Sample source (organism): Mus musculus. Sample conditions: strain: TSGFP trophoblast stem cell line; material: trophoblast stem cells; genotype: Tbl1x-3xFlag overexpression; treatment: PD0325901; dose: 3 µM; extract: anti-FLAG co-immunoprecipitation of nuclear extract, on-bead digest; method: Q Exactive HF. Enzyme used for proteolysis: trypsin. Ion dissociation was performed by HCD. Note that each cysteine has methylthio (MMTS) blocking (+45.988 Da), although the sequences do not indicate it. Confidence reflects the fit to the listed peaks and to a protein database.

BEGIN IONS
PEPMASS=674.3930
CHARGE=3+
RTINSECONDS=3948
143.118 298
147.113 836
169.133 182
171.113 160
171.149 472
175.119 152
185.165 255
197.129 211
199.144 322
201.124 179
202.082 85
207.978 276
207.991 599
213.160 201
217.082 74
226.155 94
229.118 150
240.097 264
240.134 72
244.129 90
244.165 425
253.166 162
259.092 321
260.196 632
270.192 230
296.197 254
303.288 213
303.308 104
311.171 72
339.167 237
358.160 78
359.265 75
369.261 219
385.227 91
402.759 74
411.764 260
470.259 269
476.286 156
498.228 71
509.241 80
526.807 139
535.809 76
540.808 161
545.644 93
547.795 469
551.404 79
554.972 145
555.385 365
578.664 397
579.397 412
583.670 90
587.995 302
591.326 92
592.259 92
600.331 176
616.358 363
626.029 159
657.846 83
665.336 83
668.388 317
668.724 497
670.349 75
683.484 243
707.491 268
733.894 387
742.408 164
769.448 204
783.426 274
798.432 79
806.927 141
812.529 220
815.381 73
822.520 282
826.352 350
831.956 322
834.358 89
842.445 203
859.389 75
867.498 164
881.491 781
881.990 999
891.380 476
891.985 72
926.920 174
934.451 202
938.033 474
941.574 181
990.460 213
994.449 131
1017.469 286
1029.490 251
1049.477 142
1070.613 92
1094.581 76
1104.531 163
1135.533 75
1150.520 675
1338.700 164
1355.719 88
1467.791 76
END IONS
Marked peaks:
147.113 → y1 +K
260.196 → y2 +I
359.265 → y3 +V
555.385 → y5 +PV
683.484 → y6 +K
812.529 → y7 +E
941.574 → y8 +E
1070.613 → y9 +E
535.809 → y9 2+
600.331 → y10 2+ +E
657.846 → y11 2+ +D
270.192 → b2 +IR
369.261 → b3 +V
579.397 → b5 +PI
707.491 → b6 +K
822.520 → b7 +D
411.764 → b7 2+
476.286 → b8 2+ +E
540.808 → b9 2+ +E
1338.700 → b11 +EE
733.894 → b12 2+ +K
831.956 → b14 2+ +PV
881.491 → b15 2+ +V
938.033 → b16 2+ +I
526.807 → y9-H2O 2+
591.326 → y10-H2O 2+
867.498 → y15-H2O 2+
253.166 → b2-NH3
402.759 → b7-H2O 2+
551.404 → a5
668.388 → precursor-H2O 3+
668.724 → precursor-NH3 3+
296.197 → int PVV
881.990 → b15 2+ isotope
Candidate: IRVPIKDEEEEKPVVIK (0.99)
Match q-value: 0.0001 | Source protein: Targeting protein for Xklp2 (Tpx2, A2APB8) | Residues: 495-511 | Precursor neutral mass: 2020.157 Da | Stretches of unproven order: I1-R2, P4-I5, P13-V14